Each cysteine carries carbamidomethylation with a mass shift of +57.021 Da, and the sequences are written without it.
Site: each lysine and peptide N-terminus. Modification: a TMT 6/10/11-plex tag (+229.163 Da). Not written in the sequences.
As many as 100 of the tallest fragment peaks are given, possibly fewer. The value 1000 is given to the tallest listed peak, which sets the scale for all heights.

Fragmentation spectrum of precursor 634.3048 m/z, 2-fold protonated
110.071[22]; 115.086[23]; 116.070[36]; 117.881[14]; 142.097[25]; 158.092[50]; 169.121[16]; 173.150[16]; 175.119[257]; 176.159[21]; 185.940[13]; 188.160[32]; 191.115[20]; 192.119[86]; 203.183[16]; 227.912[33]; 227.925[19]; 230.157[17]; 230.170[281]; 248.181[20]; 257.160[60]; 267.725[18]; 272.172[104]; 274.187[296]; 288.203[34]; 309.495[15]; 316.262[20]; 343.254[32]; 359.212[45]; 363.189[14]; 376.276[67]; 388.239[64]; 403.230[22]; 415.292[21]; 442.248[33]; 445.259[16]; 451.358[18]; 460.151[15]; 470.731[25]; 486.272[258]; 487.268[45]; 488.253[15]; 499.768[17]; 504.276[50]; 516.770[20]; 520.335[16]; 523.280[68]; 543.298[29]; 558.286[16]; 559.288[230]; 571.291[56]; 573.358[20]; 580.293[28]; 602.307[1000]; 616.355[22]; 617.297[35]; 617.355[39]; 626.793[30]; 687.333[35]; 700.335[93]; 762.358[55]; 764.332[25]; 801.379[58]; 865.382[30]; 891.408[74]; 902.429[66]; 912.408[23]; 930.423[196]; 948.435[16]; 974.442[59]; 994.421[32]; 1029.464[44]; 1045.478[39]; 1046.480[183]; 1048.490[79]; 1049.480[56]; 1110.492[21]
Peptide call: M[Oxidation]EEETEVR - confident
Chemical formula: C48[13C]4H87N12[15N]O21S | Monoisotopic mass: 1266.5965 Da | Precursor mass error: -1.1 ppm | Matched intensity: 57% | Precursor neutral mass: 1266.595 Da | Residues whose order the peaks leave open: none
Peaks accounted for: 175.12: y1, 274.19: y2, 403.23: y3, 504.28: y4, 762.36: y6, 891.41: y7, 764.33: b4, 865.38: b5, 994.42: b6, 158.09: y1-NH3, 257.16: y2-NH3, 486.27: y4-H2O, 442.25: b2-CH4SO, 571.29: b3-CH4SO, 700.34: b4-CH4SO, 801.38: b5-CH4SO, 930.42: b6-CH4SO, 602.31: prec-CH4SO++, 230.17: tag ion

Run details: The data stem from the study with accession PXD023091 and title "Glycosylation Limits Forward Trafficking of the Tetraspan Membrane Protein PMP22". The biological source of the sample is Homo sapiens. Experimental condition: strain: HEK293; material: cell lysate; treatment: anti-myc co-immunoprecipitation (PMP22 bait); extract: anti-myc immunoprecipitate; method: TMT 6-plex, MudPIT LC-MS/MS. Digest: trypsin. Fragmentation = HCD.